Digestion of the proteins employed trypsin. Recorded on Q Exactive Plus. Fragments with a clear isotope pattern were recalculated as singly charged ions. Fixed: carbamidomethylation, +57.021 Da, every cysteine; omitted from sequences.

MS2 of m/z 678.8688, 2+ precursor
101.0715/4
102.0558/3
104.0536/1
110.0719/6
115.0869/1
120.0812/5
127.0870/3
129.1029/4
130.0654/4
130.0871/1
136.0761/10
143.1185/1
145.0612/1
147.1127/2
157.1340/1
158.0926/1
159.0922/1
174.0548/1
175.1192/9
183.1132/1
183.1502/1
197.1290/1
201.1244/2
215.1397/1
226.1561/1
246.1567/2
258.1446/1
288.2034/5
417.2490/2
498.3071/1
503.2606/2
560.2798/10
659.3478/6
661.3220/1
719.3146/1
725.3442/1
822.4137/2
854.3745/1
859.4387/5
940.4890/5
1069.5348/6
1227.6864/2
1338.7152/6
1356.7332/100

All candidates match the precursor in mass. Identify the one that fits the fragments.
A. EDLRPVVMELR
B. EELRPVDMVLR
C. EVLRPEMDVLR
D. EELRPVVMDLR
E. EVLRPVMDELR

EVLRPVMDELR (E). Matching the b and y ions to the spectrum gives 6 for A, 4 for B, 6 for C, 4 for D and 8 for E.

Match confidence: confident, 99%
Fragment annotation: a1 102.0558; Imm-M 104.0536; y1-NH3 158.0926; y1 175.1192; a2 201.1244; y2 288.2034; y3 417.2490; b4 498.3071; y7 859.4387; b8 940.4890; b9 1069.5348; y10 1227.6864; precursor 1356.7332